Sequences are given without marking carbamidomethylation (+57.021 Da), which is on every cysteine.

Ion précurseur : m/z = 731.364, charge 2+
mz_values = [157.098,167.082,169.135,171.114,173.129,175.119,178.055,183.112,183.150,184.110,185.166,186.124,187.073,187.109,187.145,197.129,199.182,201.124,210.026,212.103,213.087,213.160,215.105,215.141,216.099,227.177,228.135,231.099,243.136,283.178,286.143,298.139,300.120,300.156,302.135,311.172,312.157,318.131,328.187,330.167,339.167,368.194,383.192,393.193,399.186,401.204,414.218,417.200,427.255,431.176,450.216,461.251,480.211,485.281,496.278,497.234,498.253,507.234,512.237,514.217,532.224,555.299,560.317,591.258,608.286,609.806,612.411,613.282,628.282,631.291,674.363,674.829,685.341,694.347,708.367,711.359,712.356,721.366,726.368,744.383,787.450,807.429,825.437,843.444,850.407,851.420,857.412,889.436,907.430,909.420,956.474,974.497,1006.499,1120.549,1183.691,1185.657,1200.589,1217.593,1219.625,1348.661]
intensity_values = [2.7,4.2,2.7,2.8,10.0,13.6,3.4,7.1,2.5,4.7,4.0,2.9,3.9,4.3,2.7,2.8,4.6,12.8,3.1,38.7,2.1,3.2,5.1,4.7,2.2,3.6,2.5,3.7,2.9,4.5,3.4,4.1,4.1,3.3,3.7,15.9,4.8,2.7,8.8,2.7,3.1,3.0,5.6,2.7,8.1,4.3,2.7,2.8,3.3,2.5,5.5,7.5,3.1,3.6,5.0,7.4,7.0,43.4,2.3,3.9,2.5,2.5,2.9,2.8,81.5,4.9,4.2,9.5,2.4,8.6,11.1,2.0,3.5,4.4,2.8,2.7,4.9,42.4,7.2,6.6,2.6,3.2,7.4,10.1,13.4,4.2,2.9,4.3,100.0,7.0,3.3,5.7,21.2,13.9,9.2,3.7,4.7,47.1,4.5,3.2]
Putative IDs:
- LMPNVGEITGGSMR (99%)
Modifications: none
Share of listed intensity explained: 61%
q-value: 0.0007
Protein match: Asparagine--tRNA ligase, cytoplasmic (DED81, P38707)
Position in protein: 471-484
Species: Saccharomyces cerevisiae
Measured neutral mass: 1460.713 Da
Specificity: one end was not made by the enzyme
Stretches of unproven order: S12-M13
Assigned peaks:
157.098 → internal VG
175.119 → y1
184.110 → internal PN-CO
187.073 → internal GE
187.145 → internal IT-CO
197.129 → internal IT-H2O
212.103 → internal PN
215.141 → internal IT
216.099 → internal TGG
243.136 → internal EI
286.143 → internal VGE
300.156 → internal GEI
311.172 → internal PNV
368.194 → internal PNVG
393.193 → y3
401.204 → internal GEIT
417.200 → y8-NH3^2
450.216 → y4
497.234 → internal PNVGE
507.234 → y5
555.299 → b5
591.258 → y6-NH3
608.286 → y6
674.829 → y13^2
721.366 → y7
850.407 → y8
889.436 → y9-H2O
907.430 → y9
1006.499 → y10
1120.549 → y11
1200.589 → y12-NH3
1217.593 → y12
1348.661 → y13

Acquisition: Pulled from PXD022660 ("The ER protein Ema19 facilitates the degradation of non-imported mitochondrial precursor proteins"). The study covers Chlamydomonas reinhardtii and Saccharomyces cerevisiae. Experimental condition: material: cell lysate; medium: full medium with 2% glucose; extract: GFP-Trap co-immunoprecipitation, on-bead tryptic digest. Digestion was done with trypsin. Measured on Q Exactive HF. Processing: isotope clusters collapsed and converted to charge 1; other peaks left as measured.